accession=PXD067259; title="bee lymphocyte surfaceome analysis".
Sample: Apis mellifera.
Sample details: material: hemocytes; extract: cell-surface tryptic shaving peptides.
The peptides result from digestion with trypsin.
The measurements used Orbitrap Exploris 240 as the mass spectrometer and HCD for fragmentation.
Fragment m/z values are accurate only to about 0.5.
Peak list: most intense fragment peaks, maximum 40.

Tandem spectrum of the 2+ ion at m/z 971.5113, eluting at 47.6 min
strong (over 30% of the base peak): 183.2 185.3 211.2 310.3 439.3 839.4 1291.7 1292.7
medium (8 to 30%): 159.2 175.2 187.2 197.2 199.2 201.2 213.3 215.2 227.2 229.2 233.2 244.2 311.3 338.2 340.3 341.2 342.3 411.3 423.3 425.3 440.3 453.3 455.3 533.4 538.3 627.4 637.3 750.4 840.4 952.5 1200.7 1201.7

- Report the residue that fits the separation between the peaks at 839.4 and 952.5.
  Difference 113.1, in line with leucine or isoleucine (L/I) (residue mass 113.1).

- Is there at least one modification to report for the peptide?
  The answer is no.

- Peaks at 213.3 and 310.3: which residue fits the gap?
  The spacing comes out at 97.0. That corresponds to proline (P), residue mass 97.1.

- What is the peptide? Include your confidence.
  IVPIVEPEILPDGDHDLA (0.99)

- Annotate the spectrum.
    185.3 a2
  213.3 b2
  310.3 b3
  423.3 b4
  455.3 y4
  533.4 y10++
  627.4 y6
  839.4 y8
  840.4 y8 13C
  952.5 y9
  1200.7 b11
  1201.7 b11 13C
  1291.7 y12
  1292.7 y12 13C

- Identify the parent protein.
  Fructose-bisphosphate aldolase (LOC550785, A0A7M7R9E8), residues 185 to 202.

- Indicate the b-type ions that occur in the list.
  b2, b3, b4 and b11.

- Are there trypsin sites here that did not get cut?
  None were missed.

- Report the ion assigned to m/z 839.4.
  m/z 839.4: y8, the last 8 residues (PDGDHDLA), charge 1+.